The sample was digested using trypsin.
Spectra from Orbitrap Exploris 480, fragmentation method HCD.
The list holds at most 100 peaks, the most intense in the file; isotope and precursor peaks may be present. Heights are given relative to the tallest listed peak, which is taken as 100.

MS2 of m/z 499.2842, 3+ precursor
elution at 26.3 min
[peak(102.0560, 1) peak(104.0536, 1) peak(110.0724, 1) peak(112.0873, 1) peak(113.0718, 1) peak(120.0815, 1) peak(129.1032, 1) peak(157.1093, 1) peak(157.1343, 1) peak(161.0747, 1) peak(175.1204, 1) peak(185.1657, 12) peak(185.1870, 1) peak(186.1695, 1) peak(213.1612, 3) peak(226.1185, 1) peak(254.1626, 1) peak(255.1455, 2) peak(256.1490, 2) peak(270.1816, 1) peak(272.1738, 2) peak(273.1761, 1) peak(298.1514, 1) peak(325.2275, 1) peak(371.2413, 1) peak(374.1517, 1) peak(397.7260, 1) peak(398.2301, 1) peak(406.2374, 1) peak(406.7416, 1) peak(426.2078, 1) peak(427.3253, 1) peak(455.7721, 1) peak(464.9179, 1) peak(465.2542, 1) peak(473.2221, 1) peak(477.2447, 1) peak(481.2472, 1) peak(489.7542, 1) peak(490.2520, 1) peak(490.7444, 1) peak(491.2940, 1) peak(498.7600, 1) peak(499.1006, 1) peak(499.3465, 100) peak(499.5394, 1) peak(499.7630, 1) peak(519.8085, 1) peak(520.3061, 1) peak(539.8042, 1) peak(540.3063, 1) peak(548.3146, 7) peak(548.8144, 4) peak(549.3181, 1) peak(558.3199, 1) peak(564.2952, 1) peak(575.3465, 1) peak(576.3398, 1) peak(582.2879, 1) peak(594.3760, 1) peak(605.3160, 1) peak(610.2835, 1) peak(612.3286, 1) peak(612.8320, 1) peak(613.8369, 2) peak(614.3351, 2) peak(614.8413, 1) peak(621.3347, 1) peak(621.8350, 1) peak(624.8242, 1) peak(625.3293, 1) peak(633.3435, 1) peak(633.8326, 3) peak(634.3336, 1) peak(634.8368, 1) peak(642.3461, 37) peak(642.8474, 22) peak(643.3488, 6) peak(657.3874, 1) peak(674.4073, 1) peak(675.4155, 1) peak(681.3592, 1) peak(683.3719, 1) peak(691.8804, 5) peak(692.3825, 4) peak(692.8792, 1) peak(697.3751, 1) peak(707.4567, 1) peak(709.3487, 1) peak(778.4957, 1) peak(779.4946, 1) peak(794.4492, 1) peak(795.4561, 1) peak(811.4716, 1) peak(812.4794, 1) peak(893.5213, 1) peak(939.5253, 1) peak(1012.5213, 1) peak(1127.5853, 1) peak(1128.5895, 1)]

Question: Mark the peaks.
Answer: immonium M = 104.0536, immonium H = 110.0724, immonium R-NH3 = 112.0873, immonium F = 120.0815, y1-H2O = 157.1093, y1 = 175.1204, a2 = 185.1657, a2+i = 186.1695, b2 = 213.1612, y2-H2O = 254.1626, y2-NH3 = 255.1455, b3 = 270.1816, y2 = 272.1738, y6-NH3^2 = 397.7260, y6^2 = 406.2374, y6^2+i = 406.7416, y7^2 = 455.7721, y8^2 = 491.2940, y9^2 = 519.8085, y9^2+i = 520.3061, y10-NH3^2 = 539.8042, int(HVFR) = 540.3063, y10^2 = 548.3146, y10^2+i = 548.8144, y10^2+2i = 549.3181, y4-NH3 = 558.3199, y4 = 575.3465, y11-NH3^2 = 605.3160, b12^2 = 612.8320, y11^2 = 613.8369, y11^2+i = 614.3351, y11^2+2i = 614.8413, y12-NH3^2 = 633.8326, y12-NH3^2+i = 634.3336, y12-NH3^2+2i = 634.8368, y12^2 = 642.3461, y12^2+i = 642.8474, y12^2+2i = 643.3488, y5-NH3 = 657.3874, y5 = 674.4073, y5+i = 675.4155, y13-NH3^2 = 683.3719, y13^2 = 691.8804, y13^2+i = 692.3825, y13^2+2i = 692.8792, y6-NH3 = 794.4492, y6-NH3+i = 795.4561, y6 = 811.4716, y6+i = 812.4794, y7-NH3 = 893.5213

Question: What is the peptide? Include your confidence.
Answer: LVGMGGAVHVFRPR, almost certain

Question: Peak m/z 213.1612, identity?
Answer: The ion observed at m/z 213.1612 is b2. It represents the first 2 residues (LV), charge 1+.

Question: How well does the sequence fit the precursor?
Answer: Error +4.4 ppm vs. calculated m/z 499.2820.